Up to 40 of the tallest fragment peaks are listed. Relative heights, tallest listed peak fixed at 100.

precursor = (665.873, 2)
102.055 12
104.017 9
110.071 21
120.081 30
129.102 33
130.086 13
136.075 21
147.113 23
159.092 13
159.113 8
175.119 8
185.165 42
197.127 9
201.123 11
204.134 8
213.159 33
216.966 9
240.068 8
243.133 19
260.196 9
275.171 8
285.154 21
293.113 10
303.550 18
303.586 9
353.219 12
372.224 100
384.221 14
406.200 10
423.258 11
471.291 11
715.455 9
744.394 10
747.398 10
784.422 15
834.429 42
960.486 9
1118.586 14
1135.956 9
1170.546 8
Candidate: VLNGISFEVPAGK (99%)
Modifications: none | Theoretical neutral mass: 1329.7293 Da | Cleavages seen: 9 of 12 | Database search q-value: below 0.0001 | Organism: Bos taurus
Peak assignments: E immonium 102.06, F immonium 120.08, y(1)-H2O 129.10, y(1)-NH3 130.09, y(1) 147.11, a(2) 185.17, VP internal 197.13, IS internal 201.12, y(2) 204.13, b(2) 213.16, y(3) 275.17, LNG internal 285.15, y(4) 372.22, b(4) 384.22, y(5) 471.29, y(7) 747.40, y(8) 834.43, y(11) 1118.59

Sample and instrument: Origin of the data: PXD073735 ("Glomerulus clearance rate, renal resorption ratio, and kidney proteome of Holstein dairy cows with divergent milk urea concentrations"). organism=Bos taurus. Experimental condition: strain: German Holstein; material: kidney cortex and medulla; medium: total mixed ration, 15% crude protein. enzyme=trypsin. Acquisition was done on Q Exactive HF.